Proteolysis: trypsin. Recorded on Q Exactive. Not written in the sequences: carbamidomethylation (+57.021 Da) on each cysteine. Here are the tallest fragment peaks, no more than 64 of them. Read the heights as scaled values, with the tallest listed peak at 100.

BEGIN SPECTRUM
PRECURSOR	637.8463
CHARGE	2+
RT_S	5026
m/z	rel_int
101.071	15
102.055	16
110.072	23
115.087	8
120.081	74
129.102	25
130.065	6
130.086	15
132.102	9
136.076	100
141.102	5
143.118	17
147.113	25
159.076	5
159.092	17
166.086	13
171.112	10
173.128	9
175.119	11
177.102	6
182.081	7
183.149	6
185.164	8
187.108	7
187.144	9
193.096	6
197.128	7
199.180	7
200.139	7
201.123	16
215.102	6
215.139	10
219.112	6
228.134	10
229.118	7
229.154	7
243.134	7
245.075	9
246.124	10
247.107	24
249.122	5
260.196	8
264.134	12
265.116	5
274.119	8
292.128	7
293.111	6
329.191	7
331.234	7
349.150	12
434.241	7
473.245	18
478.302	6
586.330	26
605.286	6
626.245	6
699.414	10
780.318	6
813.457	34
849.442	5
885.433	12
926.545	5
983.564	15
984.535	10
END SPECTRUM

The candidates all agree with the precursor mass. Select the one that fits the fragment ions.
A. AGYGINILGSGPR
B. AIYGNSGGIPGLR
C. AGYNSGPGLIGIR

A fits best.

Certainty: 0.99
Fragment ions: a2 101.071; immonium Y 136.076; y1 175.119; a3 264.134; b3-H2O 274.119; b3 292.128; y3 329.191; b4 349.150; y5 473.245; y6 586.330; y7 699.414; y8 813.457; y9 926.545; y10 983.564